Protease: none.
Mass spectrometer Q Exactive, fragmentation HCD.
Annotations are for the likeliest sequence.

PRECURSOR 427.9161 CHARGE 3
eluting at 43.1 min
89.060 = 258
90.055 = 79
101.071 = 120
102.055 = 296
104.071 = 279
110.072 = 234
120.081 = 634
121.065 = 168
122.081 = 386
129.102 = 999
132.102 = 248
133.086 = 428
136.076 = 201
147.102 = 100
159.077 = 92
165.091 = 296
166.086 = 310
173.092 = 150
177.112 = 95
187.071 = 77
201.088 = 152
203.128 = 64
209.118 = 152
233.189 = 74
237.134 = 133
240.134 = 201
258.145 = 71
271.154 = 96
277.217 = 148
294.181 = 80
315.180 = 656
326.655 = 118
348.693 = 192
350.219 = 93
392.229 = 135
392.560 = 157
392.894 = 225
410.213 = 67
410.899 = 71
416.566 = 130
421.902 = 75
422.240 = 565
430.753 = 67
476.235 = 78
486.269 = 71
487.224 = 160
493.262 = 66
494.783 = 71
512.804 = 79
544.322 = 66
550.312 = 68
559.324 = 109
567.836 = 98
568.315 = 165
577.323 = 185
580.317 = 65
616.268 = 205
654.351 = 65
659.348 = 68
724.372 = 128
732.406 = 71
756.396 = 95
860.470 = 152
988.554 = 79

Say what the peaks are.
101.071 immonium Q, 102.055 immonium E, 120.081 immonium F, 121.065 b2-NH3^2+, 136.076 immonium Y, 166.086 y1, 240.134 b2-H2O, 258.145 b2, 294.181 y2, 422.240 y3, 430.753 b7^2+, 486.269 b8-NH3^2+, 494.783 b8^2+, 512.804 y8^2+, 550.312 b9-NH3^2+, 568.315 y9-H2O^2+, 577.323 y9^2+, 988.554 b8

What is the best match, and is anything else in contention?
KEVRIYAQKF
Conf.: almost certain
Other possibilities: none found